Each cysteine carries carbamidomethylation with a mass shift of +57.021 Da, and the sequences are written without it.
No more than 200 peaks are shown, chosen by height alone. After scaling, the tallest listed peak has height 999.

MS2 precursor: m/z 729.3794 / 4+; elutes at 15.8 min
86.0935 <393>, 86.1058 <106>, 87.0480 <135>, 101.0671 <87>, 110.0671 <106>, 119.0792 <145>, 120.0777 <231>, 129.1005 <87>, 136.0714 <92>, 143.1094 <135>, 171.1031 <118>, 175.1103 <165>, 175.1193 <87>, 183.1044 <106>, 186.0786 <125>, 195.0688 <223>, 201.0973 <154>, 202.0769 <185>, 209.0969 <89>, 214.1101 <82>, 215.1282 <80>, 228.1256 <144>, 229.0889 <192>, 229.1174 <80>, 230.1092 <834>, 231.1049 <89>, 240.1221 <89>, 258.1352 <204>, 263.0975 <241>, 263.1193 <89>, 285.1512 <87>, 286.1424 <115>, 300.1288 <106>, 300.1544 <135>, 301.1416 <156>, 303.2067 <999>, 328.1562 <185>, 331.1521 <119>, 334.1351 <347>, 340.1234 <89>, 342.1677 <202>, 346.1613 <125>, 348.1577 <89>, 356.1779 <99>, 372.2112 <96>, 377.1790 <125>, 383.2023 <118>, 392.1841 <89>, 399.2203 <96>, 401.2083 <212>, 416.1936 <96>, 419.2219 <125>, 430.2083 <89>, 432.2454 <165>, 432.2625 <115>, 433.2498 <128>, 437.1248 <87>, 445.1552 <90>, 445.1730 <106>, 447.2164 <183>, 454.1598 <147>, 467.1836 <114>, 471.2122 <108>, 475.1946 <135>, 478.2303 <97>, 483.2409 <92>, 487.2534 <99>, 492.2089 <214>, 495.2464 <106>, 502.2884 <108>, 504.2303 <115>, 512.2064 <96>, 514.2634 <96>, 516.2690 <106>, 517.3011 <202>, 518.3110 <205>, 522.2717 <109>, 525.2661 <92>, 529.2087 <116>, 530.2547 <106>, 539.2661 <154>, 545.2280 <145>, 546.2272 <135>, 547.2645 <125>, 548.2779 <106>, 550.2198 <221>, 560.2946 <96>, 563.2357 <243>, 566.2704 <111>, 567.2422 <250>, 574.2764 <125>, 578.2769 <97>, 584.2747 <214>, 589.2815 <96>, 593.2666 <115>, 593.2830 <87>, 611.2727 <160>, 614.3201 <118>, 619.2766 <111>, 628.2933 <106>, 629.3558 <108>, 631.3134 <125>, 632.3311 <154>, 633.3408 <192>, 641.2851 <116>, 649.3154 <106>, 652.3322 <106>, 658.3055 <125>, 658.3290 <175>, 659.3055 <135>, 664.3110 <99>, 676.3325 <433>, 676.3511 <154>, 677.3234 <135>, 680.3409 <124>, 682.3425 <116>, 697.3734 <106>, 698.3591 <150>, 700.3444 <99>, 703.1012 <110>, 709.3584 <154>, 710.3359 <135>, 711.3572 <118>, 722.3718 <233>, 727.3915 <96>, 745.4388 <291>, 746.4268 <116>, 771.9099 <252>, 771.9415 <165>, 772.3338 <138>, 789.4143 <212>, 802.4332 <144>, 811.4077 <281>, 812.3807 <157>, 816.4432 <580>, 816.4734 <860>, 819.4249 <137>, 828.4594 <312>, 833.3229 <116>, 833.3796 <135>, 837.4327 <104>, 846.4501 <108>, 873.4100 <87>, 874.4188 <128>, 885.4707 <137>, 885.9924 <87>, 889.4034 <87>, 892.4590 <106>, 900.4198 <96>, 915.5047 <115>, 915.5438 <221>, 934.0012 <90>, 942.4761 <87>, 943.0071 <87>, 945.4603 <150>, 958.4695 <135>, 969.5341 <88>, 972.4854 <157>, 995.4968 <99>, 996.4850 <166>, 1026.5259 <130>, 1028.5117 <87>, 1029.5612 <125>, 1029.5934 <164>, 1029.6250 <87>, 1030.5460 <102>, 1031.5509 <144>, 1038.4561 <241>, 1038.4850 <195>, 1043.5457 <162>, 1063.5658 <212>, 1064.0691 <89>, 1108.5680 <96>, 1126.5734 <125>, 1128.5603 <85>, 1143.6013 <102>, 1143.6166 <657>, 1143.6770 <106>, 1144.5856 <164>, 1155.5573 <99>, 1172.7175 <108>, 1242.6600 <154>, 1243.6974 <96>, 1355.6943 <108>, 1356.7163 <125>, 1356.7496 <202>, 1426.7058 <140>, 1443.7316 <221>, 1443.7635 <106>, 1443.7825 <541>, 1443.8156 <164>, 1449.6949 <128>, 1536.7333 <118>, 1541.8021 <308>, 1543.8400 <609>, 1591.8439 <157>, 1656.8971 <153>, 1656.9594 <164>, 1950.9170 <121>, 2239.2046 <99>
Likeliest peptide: TQFDALIGNANNLVSNVNNVALDVDKR
P(correct): 0.99
Monoisotopic mass: 2913.4944 Da
Precursor error: -2.0 ppm
Share of listed intensity explained: 40%
Bonds covered: 24 of 26
Peak identities:
175.1193 → y1
303.2067 → y2
517.3011 → y4
632.3311 → y5
745.4388 → y6
816.4432 → y7
915.5438 → y8
1029.5612 → y9
1143.6166 → y10
1242.6600 → y11
1356.7163 → y12
1443.7316 → y13
722.3718 → y13²⁺
771.9099 → y14²⁺
828.4594 → y15²⁺
885.4707 → y16²⁺
942.4761 → y17²⁺
652.3322 → y18³⁺
1063.5658 → y20²⁺
709.3584 → y20³⁺
2239.2046 → y21
230.1092 → b2
377.1790 → b3
492.2089 → b4
563.2357 → b5
676.3325 → b6
789.4143 → b7
846.4501 → b8
1031.5509 → b10
401.2083 → y3-NH3
614.3201 → y5-H2O
727.3915 → y6-H2O
1126.5734 → y10-NH3
1426.7058 → y13-NH3
819.4249 → y15-H2O²⁺
934.0012 → y17-NH3²⁺
969.5341 → y18-NH3²⁺
1026.5259 → y19-NH3²⁺
475.1946 → b4-NH3
545.2280 → b5-H2O
658.3290 → b6-H2O
659.3055 → b6-NH3
1128.5603 → b11-NH3
1355.6943 → b13-NH3
1541.8021 → b15-NH3
201.0973 → NN-CO internal
202.0769 → SN internal
229.0889 → NN internal
229.1174 → LD internal
263.0975 → FD internal
285.1512 → IGN internal
300.1288 → NAN internal
300.1544 → DAL internal
328.1562 → NVN internal
334.1351 → FDA internal
399.2203 → VALD internal
447.2164 → FDAL internal
86.0935 → imm L/I
101.0671 → imm Q
120.0777 → imm F
1064.0691 → y20²⁺ isotope

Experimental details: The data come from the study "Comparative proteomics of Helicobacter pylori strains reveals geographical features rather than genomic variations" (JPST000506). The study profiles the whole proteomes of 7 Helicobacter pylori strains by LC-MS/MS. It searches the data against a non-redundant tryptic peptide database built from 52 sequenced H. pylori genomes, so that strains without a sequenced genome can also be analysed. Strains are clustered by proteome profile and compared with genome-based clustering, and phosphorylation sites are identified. Experimental condition: organism: Helicobacter pylori. Cleaved with trypsin.